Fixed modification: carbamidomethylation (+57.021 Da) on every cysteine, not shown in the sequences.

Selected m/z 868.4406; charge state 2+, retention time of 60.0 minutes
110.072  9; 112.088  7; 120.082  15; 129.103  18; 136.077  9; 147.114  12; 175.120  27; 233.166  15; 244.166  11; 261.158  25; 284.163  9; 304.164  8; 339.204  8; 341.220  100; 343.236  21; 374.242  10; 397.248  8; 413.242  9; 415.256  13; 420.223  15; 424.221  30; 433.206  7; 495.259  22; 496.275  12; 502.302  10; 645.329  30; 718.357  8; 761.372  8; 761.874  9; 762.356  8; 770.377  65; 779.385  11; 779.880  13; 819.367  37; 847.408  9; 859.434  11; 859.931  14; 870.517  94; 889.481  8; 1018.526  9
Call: FLADRDELVQESASR, probable
Formula: C73H118N22O27
Calculated monoisotopic mass: 1734.8537 Da
Bonds covered: 6 of 14
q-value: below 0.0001
From protein: Ecm29p (ECM29, A0A1D8PKU7)
Residues: 1004-1018
Taxon: Candida albicans
Assignments:
| m/z | ion |
|---|---|
| 175.120 | y1 |
| 420.223 | y4 |
| 889.481 | y8 |
| 1018.526 | y9 |
| 645.329 | y11++ |
| 261.158 | b2 |
| 718.357 | b6 |
| 847.408 | b7 |
| 233.166 | a2 |
| 859.434 | p-H2O++ |
| 859.931 | p-NH3++ |
| 341.220 | internal LVQ |
| 112.088 | immonium R-NH3 |
| 120.082 | immonium F |

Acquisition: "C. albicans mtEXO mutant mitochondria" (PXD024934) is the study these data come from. The sample analysed here came from Candida albicans. Sample conditions: material: isolated mitochondria; extract: FASP trypsin digest. The protease used was trypsin. These are HCD spectra acquired on LTQ Orbitrap Elite.